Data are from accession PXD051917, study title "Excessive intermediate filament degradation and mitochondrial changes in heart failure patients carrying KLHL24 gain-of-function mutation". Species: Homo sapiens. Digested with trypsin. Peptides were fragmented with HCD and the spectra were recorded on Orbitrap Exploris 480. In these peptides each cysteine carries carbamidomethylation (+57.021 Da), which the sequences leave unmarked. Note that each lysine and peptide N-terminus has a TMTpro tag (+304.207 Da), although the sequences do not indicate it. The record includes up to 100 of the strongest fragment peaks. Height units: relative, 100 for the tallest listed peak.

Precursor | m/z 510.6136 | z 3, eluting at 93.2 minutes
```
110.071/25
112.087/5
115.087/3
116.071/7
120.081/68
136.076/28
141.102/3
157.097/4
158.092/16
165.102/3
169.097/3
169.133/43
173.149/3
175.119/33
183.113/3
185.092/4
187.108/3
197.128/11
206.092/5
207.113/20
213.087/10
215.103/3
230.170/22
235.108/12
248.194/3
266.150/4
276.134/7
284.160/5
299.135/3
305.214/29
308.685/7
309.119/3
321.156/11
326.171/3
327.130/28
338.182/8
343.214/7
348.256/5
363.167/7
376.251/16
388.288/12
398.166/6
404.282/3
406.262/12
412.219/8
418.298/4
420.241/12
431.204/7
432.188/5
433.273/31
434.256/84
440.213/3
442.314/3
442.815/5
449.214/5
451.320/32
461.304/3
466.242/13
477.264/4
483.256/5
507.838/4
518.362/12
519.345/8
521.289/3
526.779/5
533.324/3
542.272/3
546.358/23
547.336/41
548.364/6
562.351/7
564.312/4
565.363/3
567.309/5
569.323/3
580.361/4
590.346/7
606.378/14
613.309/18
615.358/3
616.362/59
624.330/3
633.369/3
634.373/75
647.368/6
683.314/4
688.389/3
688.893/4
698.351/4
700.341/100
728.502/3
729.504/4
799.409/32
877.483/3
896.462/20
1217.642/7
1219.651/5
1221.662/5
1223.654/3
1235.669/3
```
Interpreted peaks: 175.119: y_1 +R, 338.182: y_2 +Y, 466.242: y_3 +Q, 613.309: y_4 +F, 700.341: y_5 +S, 799.409: y_6 +V, 896.462: y_7 +P, 434.256: b_1 +E, 547.336: b_2 +L, 634.373: b_3 +S, 158.092: y_1-17, 321.156: y_2-17, 449.214: y_3-17, 683.314: y_5-17, 616.362: b_3-18, 406.262: a_1, 519.345: a_2, 606.378: a_3, 157.097: int(SP-28), 169.097: int(VS-18), 169.133: int(PV-28), 185.092: int(SP), 187.108: int(VS), 197.128: int(PV), 207.113: int(SF-28), 235.108: int(SF), 266.150: int(SPV-18), 276.134: int(FQ), 284.160: int(SPV), 363.167: int(SFQ), 112.087: imm. R-17, 120.081: imm. F, 136.076: imm. Y, 305.214: intact tag
Shortlist:
* ELSPVSFQYR (0.99)
Modifications: only the fixed ones
Monoisotopic mass: 1528.8210 Da
Error: -1.3 ppm
Species: Homo sapiens